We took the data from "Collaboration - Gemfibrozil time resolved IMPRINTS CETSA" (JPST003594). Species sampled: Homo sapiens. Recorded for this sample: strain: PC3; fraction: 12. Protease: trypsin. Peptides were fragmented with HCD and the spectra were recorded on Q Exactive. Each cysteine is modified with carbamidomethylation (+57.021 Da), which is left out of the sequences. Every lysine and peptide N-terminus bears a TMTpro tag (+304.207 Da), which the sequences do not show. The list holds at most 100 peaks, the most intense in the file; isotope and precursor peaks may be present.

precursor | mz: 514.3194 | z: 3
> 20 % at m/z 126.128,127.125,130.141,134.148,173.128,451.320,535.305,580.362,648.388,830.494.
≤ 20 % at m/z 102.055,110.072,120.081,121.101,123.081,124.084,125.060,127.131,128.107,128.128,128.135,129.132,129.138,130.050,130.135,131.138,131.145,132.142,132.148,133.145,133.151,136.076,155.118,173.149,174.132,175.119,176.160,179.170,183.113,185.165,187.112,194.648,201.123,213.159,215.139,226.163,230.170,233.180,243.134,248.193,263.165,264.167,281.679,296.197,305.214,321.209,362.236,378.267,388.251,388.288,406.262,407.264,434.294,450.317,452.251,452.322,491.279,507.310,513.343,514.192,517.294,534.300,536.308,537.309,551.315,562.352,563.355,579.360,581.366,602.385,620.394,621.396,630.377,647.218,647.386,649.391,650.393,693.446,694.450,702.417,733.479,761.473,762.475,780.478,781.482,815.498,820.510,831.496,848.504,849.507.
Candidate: TEILSLEK
P(correct): 0.99
Calculated monoisotopic mass: 1539.9369 Da
Matched intensity: 87%
Cleavages seen: 7 of 7
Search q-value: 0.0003
Species: Homo sapiens
Order taken from the database: none
Fragment matches: y1 +K 451.320; y1++ 226.163; y2 +E 580.362; y3 +L 693.446; y4 +S 780.478; b1 +T 406.262; b2 +E 535.305; b3 +I 648.388; b4 +L 761.473; b5 +S 848.504; y1-NH3 434.294; y2-H2O 562.352; y2-H2O++ 281.679; b2-H2O 517.294; b3-H2O 630.377; b5-H2O 830.494; a1 378.267; a2 507.310; a3 620.394; a4 733.479; a5 820.510; internal-LS-CO 173.128; internal-LS-H2O 183.113; internal-LS 201.123; internal-EI-CO 215.139; internal-EI 243.134; immonium E 102.055; cleaved tag 305.214; reporter ion 126.128; reporter ion 127.125; reporter ion 127.131; reporter ion 128.128; reporter ion 128.135; reporter ion 129.132; reporter ion 129.138; reporter ion 130.135; reporter ion 130.141; reporter ion 131.138; reporter ion 131.145; reporter ion 132.142; reporter ion 132.148; reporter ion 133.145; reporter ion 133.151; reporter ion 134.148; internal-LS-CO 13C 174.132; b1 13C 407.264; y1 13C 452.322; b2 13C 536.308; b2 13C2 537.309; y2-H2O 13C 563.355; y2 13C 581.366; a3 13C 621.396; b3 13C 649.391; b3 13C2 650.393; y3 13C 694.450; b4 13C 762.475; y4 13C 781.482; b5-H2O 13C 831.496; b5 13C 849.507